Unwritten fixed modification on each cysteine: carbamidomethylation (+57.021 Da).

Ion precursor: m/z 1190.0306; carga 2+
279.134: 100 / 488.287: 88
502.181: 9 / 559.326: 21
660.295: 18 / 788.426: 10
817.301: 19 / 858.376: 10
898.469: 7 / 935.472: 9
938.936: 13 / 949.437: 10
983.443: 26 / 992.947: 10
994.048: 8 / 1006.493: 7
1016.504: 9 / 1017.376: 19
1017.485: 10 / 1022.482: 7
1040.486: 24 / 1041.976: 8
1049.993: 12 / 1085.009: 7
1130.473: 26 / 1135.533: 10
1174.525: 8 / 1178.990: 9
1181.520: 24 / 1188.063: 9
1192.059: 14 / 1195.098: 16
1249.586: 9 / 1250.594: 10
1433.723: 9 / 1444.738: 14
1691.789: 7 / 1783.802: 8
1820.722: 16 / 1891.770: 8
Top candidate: DQEEWEEAINEAM[+15.9949]TQAPLMK (near certain, 99%)
Modified residues: oxidation on M13
Chemical formula: C100H155N25O38S2
Calculated monoisotopic mass: 2378.0406 Da
Mass error: +2.5 ppm
Measured neutral mass: 2378.047 Da
Residues whose order the peaks leave open: D1-E4, T14-Q15, P17-K20
Assigned peaks:
279.134: 100 [?] / 488.287: 88 [y4]
502.181: 9 [b4] / 559.326: 21 [y5]
660.295: 18 [?] / 788.426: 10 [y7]
817.301: 19 [b6] / 858.376: 10 [?]
898.469: 7 [?] / 935.472: 9 [y8]
938.936: 13 [?] / 949.437: 10 [?]
983.443: 26 [?] / 992.947: 10 [?]
994.048: 8 [?] / 1006.493: 7 [y9]
1016.504: 9 [?] / 1017.376: 19 [b8]
1017.485: 10 [?] / 1022.482: 7 [?]
1040.486: 24 [?] / 1041.976: 8 [?]
1049.993: 12 [?] / 1085.009: 7 [?]
1130.473: 26 [b9] / 1135.533: 10 [y10]
1174.525: 8 [?] / 1178.990: 9 [?]
1181.520: 24 [p-17(2+)] / 1188.063: 9 [?]
1192.059: 14 [?] / 1195.098: 16 [?]
1249.586: 9 [y11] / 1250.594: 10 [y11 13C]
1433.723: 9 [y13] / 1444.738: 14 [?]
1691.789: 7 [y15] / 1783.802: 8 [?]
1820.722: 16 [b15] / 1891.770: 8 [b16]

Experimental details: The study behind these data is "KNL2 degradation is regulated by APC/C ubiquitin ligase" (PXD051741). Taxonomy: Arabidopsis thaliana. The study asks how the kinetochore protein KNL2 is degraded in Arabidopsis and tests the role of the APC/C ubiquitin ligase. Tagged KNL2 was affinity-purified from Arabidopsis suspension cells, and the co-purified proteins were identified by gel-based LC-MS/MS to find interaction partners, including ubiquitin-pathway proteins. Sample conditions: extract: IgG bead affinity purification, in-gel tryptic digest. Digest: trypsin. These spectra were measured on maXis.